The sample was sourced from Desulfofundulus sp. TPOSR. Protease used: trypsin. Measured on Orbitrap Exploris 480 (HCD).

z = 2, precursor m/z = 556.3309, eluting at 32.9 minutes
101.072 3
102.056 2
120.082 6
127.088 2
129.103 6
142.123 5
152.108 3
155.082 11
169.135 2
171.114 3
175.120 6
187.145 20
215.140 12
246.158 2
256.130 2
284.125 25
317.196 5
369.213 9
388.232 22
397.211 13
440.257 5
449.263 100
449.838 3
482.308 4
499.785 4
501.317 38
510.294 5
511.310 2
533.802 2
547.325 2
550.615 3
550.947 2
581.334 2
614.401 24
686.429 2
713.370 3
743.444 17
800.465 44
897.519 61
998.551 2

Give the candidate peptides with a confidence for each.
LTPGEILAAAR
Estimated confidence: 0.99
Other contenders: none found

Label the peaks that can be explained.
immonium E (102.056), internal PG-CO (127.088), internal PG (155.082), y1 (175.120), a2 (187.145), b2 (215.140), y2 (246.158), internal TPG (256.130), internal PGE (284.125), y3 (317.196), b4 (369.213), y4 (388.232), internal PGEI (397.211), y9-H2O^2+ (440.257), y9^2+ (449.263), y10^2+ (499.785), y5 (501.317), internal PGEIL (510.294), parent-H2O^2+ (547.325), internal PGEILA (581.334), y6 (614.401), y7 (743.444), y8 (800.465), y9 (897.519)

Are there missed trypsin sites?
It has none.

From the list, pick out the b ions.
b2 and b4.

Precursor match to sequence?
The theoretical value, m/z 556.3271, yields a relative error of +6.8 ppm.